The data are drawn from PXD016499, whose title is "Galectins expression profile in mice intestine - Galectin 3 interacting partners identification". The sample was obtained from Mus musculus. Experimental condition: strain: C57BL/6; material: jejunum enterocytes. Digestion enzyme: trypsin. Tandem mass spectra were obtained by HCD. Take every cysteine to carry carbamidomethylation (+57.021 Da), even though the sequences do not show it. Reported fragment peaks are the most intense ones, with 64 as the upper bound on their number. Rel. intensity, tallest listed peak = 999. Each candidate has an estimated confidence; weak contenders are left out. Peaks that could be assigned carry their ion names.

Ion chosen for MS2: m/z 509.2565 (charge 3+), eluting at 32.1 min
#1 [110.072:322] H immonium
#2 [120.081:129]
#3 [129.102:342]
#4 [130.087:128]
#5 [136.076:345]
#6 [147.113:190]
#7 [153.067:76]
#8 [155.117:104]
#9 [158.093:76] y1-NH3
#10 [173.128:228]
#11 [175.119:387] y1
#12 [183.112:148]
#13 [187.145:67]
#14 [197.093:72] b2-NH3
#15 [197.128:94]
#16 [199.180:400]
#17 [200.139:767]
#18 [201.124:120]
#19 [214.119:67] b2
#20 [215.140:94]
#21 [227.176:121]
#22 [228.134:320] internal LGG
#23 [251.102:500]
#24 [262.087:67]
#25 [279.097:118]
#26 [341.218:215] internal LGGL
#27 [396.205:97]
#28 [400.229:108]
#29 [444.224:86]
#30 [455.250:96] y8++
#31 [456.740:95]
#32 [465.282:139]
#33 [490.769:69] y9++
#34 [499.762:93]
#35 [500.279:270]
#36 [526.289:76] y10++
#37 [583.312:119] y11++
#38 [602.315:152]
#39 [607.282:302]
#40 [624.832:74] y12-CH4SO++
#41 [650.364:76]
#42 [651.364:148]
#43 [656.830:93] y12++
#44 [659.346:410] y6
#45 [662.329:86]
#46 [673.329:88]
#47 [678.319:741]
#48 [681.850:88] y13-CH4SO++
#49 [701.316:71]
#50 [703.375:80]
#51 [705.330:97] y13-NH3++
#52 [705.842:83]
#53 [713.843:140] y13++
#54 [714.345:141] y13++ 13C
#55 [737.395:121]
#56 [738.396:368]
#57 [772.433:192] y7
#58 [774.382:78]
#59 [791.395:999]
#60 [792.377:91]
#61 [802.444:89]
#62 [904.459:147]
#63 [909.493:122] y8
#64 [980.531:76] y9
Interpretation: VNM(+15.99)NAAHLGGLQER (confidence 0.99)
Modifications: oxidation on M3; Elemental formula: C62H104N22O21S; Precursor mass error: +0.6 ppm; Intensity explained: 27%; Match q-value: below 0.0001; Protein: Dipeptidyl peptidase 1 (Ctsc, P97821); Species: Mus musculus; Order taken from the database: G9-E13